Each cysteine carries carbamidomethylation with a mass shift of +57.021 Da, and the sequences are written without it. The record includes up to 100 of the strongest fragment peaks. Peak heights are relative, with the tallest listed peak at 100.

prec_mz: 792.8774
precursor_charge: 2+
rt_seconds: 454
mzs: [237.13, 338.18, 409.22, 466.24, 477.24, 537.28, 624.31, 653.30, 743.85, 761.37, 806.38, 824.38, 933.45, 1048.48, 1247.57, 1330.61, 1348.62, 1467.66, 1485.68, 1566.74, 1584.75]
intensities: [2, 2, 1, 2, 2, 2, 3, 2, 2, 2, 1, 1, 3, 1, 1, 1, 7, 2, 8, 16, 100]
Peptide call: VHTAGADATHFSNTR
Certainty: almost certain
Modified residues: none | Elemental formula: C66H101N23O23 | Calculated mass: 1583.7441 Da | Mass error: -2.4 ppm | Cleavages seen: 10 of 14
Annotated peaks:
m/z 477.24: y4+
m/z 624.31: y5+
m/z 761.37: y6+
m/z 933.45: y8+
m/z 1048.48: y9+
m/z 1247.57: y12+
m/z 1348.62: y13+
m/z 1485.68: y14+
m/z 237.13: b2+
m/z 338.18: b3+
m/z 409.22: b4+
m/z 466.24: b5+
m/z 537.28: b6+
m/z 824.38: b9+
m/z 1330.61: y13-H2O+
m/z 1467.66: y14-H2O+
m/z 806.38: b9-H2O+
m/z 1584.75: parent+

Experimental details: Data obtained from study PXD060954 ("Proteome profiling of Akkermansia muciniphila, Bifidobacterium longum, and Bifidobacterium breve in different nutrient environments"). Species: Akkermansia muciniphila ATCC BAA-835. Cell pellets lysed in 8 M urea, reduced, FASP alkylation and trypsin digestion, C18 ZipTip desalting; nanoElute C18 (25 cm Aurora) separation on a timsTOF Pro in positive DDA-PASEF mode; spectral counting (NSAF) quantification. Recorded for this sample: strain: ATCC BAA-835; treatment: monoculture; medium: BHI base medium; material: cell pellet; time: 24 h. Proteins were proteolysed with trypsin. Recorded on timsTOF Pro.